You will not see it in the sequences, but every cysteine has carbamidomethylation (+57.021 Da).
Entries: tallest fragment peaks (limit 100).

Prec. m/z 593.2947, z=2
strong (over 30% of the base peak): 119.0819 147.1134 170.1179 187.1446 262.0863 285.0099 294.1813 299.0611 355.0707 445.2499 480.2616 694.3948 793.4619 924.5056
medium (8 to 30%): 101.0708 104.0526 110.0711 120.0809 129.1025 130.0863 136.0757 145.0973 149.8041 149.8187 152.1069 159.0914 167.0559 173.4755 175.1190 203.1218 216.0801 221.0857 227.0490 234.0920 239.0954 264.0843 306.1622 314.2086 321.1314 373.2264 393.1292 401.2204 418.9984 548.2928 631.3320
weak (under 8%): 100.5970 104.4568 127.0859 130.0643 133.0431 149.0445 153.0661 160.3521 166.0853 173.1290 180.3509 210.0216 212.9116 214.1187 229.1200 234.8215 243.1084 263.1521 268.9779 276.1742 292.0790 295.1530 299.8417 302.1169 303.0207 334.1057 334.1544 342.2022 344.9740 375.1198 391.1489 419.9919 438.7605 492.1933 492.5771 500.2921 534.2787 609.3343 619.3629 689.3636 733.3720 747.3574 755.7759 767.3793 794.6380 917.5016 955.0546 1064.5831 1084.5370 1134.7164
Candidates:
#1 TCMVK[+86.0368]WFK (0.90)
Modifications: hydroxyisobutyrylation on K5
Formula: C55H84N12O13S2
Calculated mass: 1184.5722 Da
Precursor error: +2.2 ppm
Matched intensity: 36%
Cleavages seen: 7 of 7
From protein: (E3-independent) E2 ubiquitin-conjugating enzyme UBE2O (Ube2o, Q6ZPJ3)
Position in protein: 611-618
Protein's organism: Mus musculus
Order taken from the database: none
Fragment annotation:
ion	m/z
Imm-M	104.05
Imm-F	120.08
y1-H2O	129.10
y1-NH3	130.09
Imm-C(cam)	133.04
y1	147.11
Imm-W	159.09
a2	234.09
b2	262.09
y2	294.18
b3-H2O	375.12
CMV internal	391.15
b3	393.13
MVK[+86.0368] internal	445.25
y3	480.26
b4	492.19
VK[+86.0368]W internal	500.29
MVK[+86.0368]W internal	631.33
y4	694.39
y5	793.46
y6	924.51
y7	1084.54

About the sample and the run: Material from Mus musculus was analysed. For digestion, trypsin was used. Mass spectrometer: Q Exactive Plus. Fragmentation method: HCD.